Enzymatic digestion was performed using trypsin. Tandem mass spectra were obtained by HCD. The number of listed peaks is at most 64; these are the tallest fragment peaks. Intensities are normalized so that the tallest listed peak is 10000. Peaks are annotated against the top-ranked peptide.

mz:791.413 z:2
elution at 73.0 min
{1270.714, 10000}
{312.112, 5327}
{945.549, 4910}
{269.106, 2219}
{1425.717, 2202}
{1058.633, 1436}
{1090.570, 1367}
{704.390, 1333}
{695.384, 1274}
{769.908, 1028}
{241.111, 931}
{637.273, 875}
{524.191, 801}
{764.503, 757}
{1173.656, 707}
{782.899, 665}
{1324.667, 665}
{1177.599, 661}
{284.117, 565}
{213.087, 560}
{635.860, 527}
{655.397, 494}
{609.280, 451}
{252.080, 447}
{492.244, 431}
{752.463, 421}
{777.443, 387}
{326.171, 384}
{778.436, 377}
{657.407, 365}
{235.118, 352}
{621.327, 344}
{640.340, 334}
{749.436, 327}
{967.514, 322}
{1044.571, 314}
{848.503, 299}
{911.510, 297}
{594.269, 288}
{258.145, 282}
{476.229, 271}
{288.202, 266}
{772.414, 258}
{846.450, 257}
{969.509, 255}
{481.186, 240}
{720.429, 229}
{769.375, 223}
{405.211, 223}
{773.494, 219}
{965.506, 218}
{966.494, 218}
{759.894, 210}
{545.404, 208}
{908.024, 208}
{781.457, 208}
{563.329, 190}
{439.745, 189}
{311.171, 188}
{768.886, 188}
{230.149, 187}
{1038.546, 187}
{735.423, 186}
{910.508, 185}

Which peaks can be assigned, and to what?
1270.714 -> y12 | 312.112 -> b2 | 945.549 -> y9 | 1058.633 -> y10 | 704.390 -> y13²⁺ | 695.384 -> y13-H2O²⁺ | 637.273 -> b5 | 524.191 -> b4 | 1173.656 -> y11 | 782.899 -> p-NH3²⁺ | 284.117 -> a2 | 213.087 -> int. PD | 635.860 -> y12²⁺ | 609.280 -> a5 | 326.171 -> int. PDI | 235.118 -> int. HP | 848.503 -> y8 | 563.329 -> y5

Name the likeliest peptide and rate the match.
(carb)-MHPDIPVSVIFGAR [firm]

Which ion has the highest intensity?
m/z 1270.714 is labelled y12, which refers to the last 12 residues (PDIPVSVIFGAR), charge 1+.

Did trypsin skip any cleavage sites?
No.

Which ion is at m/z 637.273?
m/z 637.273 is identified as b5, representing the first 5 residues (MHPDI), charge 1+.

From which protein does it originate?
1-acylglycerol-3-phosphate O-acyltransferase ABHD5 (ABHD5, Q8WTS1), residues 284 to 297.